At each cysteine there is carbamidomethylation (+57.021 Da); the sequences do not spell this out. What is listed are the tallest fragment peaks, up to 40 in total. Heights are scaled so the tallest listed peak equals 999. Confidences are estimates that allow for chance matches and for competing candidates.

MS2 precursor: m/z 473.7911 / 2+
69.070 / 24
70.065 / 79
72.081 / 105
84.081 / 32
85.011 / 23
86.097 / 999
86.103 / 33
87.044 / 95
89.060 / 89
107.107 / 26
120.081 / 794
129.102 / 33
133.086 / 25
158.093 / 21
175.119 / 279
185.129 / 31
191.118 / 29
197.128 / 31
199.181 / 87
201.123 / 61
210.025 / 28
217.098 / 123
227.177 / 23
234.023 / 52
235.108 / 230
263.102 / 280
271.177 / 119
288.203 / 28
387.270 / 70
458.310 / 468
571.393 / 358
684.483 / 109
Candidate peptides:
1. FDIIAVLR	0.99
Formula: C45H75N11O11
Calculated monoisotopic mass: 945.5648 Da
Measured neutral mass: 945.568 Da
Annotated peaks: y(1) 175.12; y(2) 288.20; y(3) 387.27; y(4) 458.31; y(5) 571.39; y(6) 684.48; b(2) 263.10; y(1)-NH3 158.09; y(2)-NH3 271.18; a(2) 235.11; internal IA 185.13; internal II-CO 199.18; internal II 227.18; immonium V 72.08; immonium L/I 86.10; immonium F 120.08

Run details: Sample source (organism): Toxoplasma gondii RH. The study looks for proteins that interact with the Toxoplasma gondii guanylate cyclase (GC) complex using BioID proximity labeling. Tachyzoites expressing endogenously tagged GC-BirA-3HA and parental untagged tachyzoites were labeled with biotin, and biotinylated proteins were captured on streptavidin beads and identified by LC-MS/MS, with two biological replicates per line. The sample: strain: RH; material: tachyzoites (purified from human foreskin fibroblasts); treatment: biotin 160 µM; time: 18 h; medium: D10 medium on human foreskin fibroblasts; extract: streptavidin pull-down of biotinylated proteins, on-bead trypsin digest. Protein digestion was performed with trypsin. Recorded on Q Exactive.